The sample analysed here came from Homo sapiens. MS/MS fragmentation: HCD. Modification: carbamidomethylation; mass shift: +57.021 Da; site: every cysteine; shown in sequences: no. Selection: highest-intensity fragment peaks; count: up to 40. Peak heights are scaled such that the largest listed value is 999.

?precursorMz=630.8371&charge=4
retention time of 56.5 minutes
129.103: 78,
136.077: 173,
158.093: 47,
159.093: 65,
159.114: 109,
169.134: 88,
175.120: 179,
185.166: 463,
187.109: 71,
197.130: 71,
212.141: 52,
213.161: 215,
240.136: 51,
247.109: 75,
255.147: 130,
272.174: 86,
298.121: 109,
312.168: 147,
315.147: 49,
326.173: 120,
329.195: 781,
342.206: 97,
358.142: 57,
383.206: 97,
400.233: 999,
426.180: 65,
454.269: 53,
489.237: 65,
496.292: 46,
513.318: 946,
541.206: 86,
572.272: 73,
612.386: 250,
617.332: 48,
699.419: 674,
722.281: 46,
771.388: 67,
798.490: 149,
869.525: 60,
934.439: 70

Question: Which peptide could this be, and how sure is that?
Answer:
#1 LVEWQDYKPVEYTAVSVLAGPR (99%)

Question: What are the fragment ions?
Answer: [(136.077, "immonium Y"), (158.093, "y1-NH3"), (159.093, "immonium W"), (159.114, "internal-VS-CO"), (169.134, "internal-PV-CO"), (175.120, "y1"), (185.166, "a2"), (187.109, "internal-VS"), (197.130, "internal-PV"), (213.161, "b2"), (255.147, "y2-NH3"), (272.174, "y2"), (312.168, "y3-NH3"), (315.147, "internal-WQ"), (326.173, "internal-PVE"), (329.195, "y3"), (342.206, "b3"), (383.206, "y4-NH3"), (400.233, "y4"), (454.269, "internal-KPVE"), (489.237, "internal-PVEY"), (496.292, "y5-NH3"), (513.318, "y5"), (612.386, "y6"), (699.419, "y7"), (798.490, "y8"), (869.525, "y9"), (934.439, "b7")]

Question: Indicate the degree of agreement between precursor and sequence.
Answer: Theoretical m/z 630.8338; mass error +5.3 ppm.

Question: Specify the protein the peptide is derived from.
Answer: ADP-ribose pyrophosphatase, mitochondrial (NUDT9, Q9BW91), residues 88 to 109.

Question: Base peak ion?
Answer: The signal at m/z 400.233 is annotated y4: the last 4 residues (AGPR), charge 1+.